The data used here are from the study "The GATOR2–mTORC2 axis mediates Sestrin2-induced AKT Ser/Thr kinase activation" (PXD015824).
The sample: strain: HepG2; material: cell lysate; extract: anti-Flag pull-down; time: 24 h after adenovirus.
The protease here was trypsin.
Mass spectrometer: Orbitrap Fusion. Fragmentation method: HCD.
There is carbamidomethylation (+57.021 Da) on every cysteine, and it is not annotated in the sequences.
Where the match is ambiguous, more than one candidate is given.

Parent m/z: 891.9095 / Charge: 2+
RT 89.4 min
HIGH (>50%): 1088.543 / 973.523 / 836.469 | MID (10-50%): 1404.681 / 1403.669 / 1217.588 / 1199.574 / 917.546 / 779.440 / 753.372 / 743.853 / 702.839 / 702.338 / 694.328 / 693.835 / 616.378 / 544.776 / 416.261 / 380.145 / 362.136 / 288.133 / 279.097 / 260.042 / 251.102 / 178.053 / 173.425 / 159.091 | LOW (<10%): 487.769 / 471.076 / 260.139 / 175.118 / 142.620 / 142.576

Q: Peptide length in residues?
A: 14 amino acid residues.

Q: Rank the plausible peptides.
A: DYTWEDHGYSLIQR
Est. probability: 99%

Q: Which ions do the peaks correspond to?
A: 159.09 = imm(W), 175.12 = y1, 251.10 = a2, 260.14 = TW-CO internal, 279.10 = b2, 288.13 = TW internal, 362.14 = b3-H2O, 380.15 = b3, 416.26 = y3, 544.78 = y9^2, 616.38 = y5, 702.34 = y11^2, 743.85 = y12-H2O^2, 779.44 = y6, 836.47 = y7, 973.52 = y8, 1088.54 = y9, 1199.57 = y10-H2O, 1217.59 = y10, 1403.67 = y11, 1404.68 = y11 13C

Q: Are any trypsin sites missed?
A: There are none.

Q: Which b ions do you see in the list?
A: b2 and b3.